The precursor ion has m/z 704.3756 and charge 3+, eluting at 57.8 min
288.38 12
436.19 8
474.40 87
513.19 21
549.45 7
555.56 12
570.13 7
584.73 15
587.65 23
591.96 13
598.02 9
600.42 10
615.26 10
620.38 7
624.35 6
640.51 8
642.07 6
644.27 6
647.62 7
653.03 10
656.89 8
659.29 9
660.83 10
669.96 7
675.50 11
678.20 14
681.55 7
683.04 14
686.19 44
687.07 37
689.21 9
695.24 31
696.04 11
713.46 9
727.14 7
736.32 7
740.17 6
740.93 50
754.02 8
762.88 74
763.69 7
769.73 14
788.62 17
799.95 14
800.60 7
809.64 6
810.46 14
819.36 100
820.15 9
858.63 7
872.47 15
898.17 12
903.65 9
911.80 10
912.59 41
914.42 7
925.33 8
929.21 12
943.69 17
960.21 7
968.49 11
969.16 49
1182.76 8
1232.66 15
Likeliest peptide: QDVAVSLTDPAAADAVLWLR
Estimated confidence: high, 99%
Calculated monoisotopic mass: 2110.1059 Da
Precursor neutral mass: 2110.105 Da
Order taken from the database: Q1-V5, L7-D9, P10-A11
Annotated peaks:
* 288.38 = y2
* 474.40 = y3
* 513.19 = b5
* 549.45 = b11^2
* 584.73 = b12^2
* 587.65 = y4
* 591.96 = y11^2
* 600.42 = b6
* 620.38 = b13^2
* 640.51 = y12-18^2
* 678.20 = b14^2
* 686.19 = y5
* 713.46 = b7 or b15^2
* 754.02 = b16-18^2
* 762.88 = b16^2
* 799.95 = y15^2
* 810.46 = b17-18^2
* 819.36 = b17^2
* 872.47 = y7
* 903.65 = b18-18^2
* 912.59 = b18^2
* 943.69 = y8
* 960.21 = b19-18^2
* 969.16 = b19^2
* 1182.76 = y11

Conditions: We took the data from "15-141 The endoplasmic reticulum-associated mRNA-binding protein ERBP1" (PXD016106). The sample is from Trypanosoma brucei. Proteins were digested with trypsin. Spectra were acquired by CID fragmentation; the instrument was LTQ Orbitrap. MS2 resolution: low (0.5 m/z tolerance).